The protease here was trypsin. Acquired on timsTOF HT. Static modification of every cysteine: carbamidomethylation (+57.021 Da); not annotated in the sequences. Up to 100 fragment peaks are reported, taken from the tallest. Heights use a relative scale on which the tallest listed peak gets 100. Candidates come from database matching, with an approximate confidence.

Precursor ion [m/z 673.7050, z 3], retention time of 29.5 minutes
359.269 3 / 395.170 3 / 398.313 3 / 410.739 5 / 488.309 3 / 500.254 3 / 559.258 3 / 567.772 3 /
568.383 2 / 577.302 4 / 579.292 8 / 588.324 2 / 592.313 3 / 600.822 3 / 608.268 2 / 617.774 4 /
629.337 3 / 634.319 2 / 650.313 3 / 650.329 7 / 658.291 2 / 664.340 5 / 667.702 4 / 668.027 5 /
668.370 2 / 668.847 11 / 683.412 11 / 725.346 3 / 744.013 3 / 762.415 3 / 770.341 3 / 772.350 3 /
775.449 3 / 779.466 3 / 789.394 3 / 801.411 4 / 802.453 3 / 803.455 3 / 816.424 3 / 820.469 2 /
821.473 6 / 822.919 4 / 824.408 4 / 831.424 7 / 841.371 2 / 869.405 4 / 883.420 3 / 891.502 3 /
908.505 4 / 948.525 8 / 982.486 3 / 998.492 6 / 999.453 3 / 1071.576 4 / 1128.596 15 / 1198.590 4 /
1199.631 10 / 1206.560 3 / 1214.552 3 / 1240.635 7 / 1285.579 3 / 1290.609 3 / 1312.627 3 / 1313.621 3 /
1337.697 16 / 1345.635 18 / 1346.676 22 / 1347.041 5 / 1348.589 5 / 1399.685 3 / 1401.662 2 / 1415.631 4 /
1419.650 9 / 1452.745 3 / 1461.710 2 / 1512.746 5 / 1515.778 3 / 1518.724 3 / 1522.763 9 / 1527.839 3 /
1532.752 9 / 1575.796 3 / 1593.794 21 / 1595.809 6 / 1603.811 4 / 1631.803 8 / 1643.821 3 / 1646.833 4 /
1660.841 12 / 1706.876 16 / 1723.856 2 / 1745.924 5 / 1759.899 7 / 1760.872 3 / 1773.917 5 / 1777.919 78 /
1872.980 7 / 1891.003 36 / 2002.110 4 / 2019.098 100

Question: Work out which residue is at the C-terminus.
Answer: Lysine [K].

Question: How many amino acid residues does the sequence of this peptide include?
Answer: 18 amino acid residues.

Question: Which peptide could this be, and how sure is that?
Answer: KIAIAADHAGYEYKEIVK (99%)

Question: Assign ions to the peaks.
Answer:
* 2019.098 = parent
* 1777.919 = y16
* 1891.003 = y17
* 1593.794 = y14
* 1706.876 = y15
* 1128.596 = y9
* 1660.841 = b15
* 668.847 = y11 2+
* 683.412 = b7
* 1199.631 = y10
* 1522.763 = y13
* 948.525 = b10
* 1759.899 = y16-H2O
* 1240.635 = b12
* 1872.980 = b17
* 1773.917 = b16
* 668.027 = parent-NH3 3+
* 1745.924 = a16
* 410.739 = b8 2+
* 667.702 = parent-H2O 3+
* 1071.576 = y8
* 908.505 = y7
* 803.455 = b8-NH3
* 1643.821 = b15-NH3
* 1760.872 = y16-NH3
* 891.502 = b9
* 359.269 = y3
* 488.309 = y4
* 395.170 = int(AADH)
* 779.466 = y6
* 802.453 = b8-H2O
* 1575.796 = y14-H2O
* 820.469 = b8
* 568.383 = b6